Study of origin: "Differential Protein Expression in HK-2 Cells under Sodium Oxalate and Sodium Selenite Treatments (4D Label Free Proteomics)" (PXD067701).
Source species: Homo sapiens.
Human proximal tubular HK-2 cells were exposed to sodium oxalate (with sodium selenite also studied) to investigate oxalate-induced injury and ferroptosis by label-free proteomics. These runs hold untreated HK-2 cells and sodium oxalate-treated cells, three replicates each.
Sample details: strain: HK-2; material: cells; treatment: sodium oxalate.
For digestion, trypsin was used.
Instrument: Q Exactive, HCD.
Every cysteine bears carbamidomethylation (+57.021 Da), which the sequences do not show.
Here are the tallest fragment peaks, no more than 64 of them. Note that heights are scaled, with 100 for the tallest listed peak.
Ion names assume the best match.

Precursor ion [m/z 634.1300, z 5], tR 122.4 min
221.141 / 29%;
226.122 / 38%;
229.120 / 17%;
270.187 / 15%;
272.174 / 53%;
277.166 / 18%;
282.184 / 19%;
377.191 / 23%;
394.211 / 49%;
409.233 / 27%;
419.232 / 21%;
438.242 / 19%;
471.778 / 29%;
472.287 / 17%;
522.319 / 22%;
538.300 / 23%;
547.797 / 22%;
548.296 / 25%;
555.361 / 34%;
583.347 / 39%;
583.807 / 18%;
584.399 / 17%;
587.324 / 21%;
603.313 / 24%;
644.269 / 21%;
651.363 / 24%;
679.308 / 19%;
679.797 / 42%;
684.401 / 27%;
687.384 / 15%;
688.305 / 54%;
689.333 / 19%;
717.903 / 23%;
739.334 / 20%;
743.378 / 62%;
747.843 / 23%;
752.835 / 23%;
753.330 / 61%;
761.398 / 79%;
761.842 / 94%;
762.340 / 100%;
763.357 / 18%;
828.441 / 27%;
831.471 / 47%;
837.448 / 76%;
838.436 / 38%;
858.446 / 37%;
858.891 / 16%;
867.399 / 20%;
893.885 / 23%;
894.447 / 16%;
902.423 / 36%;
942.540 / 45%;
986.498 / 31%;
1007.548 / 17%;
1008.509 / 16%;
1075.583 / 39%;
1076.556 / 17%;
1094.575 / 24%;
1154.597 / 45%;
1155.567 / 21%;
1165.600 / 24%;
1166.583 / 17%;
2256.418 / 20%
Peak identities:
272.174,y2
409.233,y3
522.319,y4
651.363,y5
837.448,y6
419.232,y6++
1007.548,y8
1094.575,y9
547.797,y9++
717.903,y13++
688.305,b13++
761.842,b14++
902.423,b17++
1076.556,y9-H2O
644.269,b12-NH3++
679.308,b13-H2O++
679.797,b13-NH3++
752.835,b14-H2O++
753.330,b14-NH3++
282.184,int PIA
548.296,y9++ iso1
762.340,b14++ iso1
Top hit: QGEEEVASHHEAAFPIAVVASGIWELHPR 90%
Modified residues: none
Error: +15.9 ppm
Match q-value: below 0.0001
From protein: mRNA export factor GLE1 (GLE1, Q53GS7)
Taxon: Homo sapiens
Observed mass: 3165.614 Da